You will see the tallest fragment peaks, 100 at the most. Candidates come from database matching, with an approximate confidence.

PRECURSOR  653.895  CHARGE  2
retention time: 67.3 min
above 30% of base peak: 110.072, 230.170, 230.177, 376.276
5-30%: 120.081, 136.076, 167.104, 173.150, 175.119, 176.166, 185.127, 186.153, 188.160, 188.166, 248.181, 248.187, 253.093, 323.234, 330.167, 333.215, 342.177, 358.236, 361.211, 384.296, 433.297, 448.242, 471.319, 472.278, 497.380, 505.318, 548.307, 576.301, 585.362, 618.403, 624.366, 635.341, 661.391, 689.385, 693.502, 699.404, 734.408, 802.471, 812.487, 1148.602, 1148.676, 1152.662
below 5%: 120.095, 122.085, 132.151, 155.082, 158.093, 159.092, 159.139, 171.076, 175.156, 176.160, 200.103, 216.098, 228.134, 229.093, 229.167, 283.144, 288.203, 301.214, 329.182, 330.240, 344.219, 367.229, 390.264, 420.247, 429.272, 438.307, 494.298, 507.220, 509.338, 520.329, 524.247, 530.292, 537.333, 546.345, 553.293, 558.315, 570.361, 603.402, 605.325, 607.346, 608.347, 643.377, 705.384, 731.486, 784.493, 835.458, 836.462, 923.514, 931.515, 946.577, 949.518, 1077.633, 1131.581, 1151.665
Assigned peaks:
* 376.276 = y(1)
* 505.318 = y(2)
* 618.403 = y(3)
* 731.486 = y(4)
* 946.577 = y(6)
* 361.211 = b(1)
* 448.242 = b(2)
* 576.301 = b(3)
* 689.385 = b(4)
* 802.471 = b(5)
* 931.515 = b(6)
* 333.215 = a(1)
* 420.247 = a(2)
* 548.307 = a(3)
* 661.391 = a(4)
* 230.170 = intact tag
Best match: (tmt)-MSQLIEK(tmt)
Probability correct: 90%
Other possibilities: -
PTMs: a TMT 6/10/11-plex tag on the N-terminus and a TMT 6/10/11-plex tag on K7 | Elemental formula: C52[13C]8H105N11[15N]2O16S | Theoretical neutral mass: 1305.7732 Da | Backbone bonds with an ion: 6 of 6 | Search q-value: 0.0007 | Protein: DDB1- and CUL4-associated factor 1 (DCAF1, Q9Y4B6) | Protein's organism: Homo sapiens

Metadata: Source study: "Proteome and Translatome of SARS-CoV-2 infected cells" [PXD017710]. Material from Homo sapiens was analysed. Sample details: run type: fraction series; material: cells; fraction: 6. Cleaved with trypsin. Instrument: Q Exactive HF (fragmentation by HCD).